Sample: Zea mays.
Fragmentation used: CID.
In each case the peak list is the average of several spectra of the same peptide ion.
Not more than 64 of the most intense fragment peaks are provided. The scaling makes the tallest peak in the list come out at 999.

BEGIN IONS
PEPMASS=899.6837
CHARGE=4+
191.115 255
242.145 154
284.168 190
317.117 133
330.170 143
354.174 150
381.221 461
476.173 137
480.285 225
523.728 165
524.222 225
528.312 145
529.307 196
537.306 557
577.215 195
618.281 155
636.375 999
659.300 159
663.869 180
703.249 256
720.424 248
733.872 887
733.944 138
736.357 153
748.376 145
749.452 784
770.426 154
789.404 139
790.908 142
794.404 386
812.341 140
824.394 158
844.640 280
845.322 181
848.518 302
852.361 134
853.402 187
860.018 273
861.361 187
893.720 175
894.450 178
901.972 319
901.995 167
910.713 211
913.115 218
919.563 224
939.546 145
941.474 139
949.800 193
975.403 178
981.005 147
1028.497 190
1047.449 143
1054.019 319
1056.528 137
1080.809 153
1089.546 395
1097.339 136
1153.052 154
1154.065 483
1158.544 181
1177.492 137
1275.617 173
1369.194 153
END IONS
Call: SVEC[+57.0215]TGNINAMIQ[+0.9840]AFEC[+57.0215]VHDGWGVAVLVGVPHK
Probability: 0.60
Lower-ranked matches: SVEC[+57.0215]TGNIN[+0.9840]AMIQAFEC[+57.0215]VHDGWGVAVLVGVPHK - 0.20; SVEC[+57.0215]TGN[+0.9840]INAMIQAFEC[+57.0215]VHDGWGVAVLVGVPHK - 0.05
Too few site-determining ions to place the modification firmly.
Source protein: Alcohol dehydrogenase 1 (ADH1, P00333)
Protein positions: 268-300
Taxon: Zea mays
Peak labels under the best match: y(2) = 284.168; y(3) = 381.221; y(3)++ = 191.115; y(4) = 480.285; y(5) = 537.306; y(6) = 636.375; y(7) = 749.452; y(8) = 848.518; y(9) = 919.563; y(23)++ = 1275.617; b(4) = 476.173; b(5) = 577.215; b(8) = 861.361; b(9) = 975.403; b(11) = 1177.492; int(NAM) = 317.117